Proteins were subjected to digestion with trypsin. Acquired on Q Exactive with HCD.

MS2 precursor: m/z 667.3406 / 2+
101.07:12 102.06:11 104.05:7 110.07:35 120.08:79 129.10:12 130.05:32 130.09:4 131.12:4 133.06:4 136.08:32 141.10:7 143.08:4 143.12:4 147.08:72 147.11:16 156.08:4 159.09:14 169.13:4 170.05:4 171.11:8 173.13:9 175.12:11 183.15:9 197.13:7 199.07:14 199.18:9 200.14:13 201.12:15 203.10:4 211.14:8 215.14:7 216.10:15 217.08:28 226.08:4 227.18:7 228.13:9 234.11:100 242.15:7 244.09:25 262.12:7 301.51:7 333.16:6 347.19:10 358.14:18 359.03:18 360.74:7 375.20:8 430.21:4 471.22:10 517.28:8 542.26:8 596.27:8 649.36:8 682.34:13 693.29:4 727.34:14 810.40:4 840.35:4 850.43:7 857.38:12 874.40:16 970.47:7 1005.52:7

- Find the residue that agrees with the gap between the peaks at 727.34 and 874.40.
  The spacing comes out at 147.06. That corresponds to phenylalanine (F), residue mass 147.07.

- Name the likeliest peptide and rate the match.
  NENLAANFLLSQ
Confidence: firm
Not ruled out: none

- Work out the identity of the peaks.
  234.11 y2; 120.08 immonium F; 147.08 y1; 130.05 y1-NH3; 217.08 y2-NH3; 244.09 b2; 358.14 b3; 874.40 b8; 201.12 int LS; 216.10 a2; 727.34 b7; 200.14 int NL-CO; 857.38 b8-NH3; 101.07 immonium Q; 102.06 immonium E; 347.19 y3; 471.22 b4; 228.13 int NL; 173.13 int LS-CO; 199.18 int LL-CO; 596.27 b6-NH3; 542.26 b5; 375.20 int NFL; 970.47 b9-NH3; 227.18 int LL; 262.12 int NF; 333.16 int ANF; 226.08 b2-H2O; 143.08 int AA

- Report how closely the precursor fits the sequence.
  That is an error of -0.5 ppm, since the calculated m/z is 667.3410.

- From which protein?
  UV excision repair protein RAD23 homolog A (RAD23A, P54725, Homo sapiens), residues 347 to 358 (other genes whose proteins hold it: 6).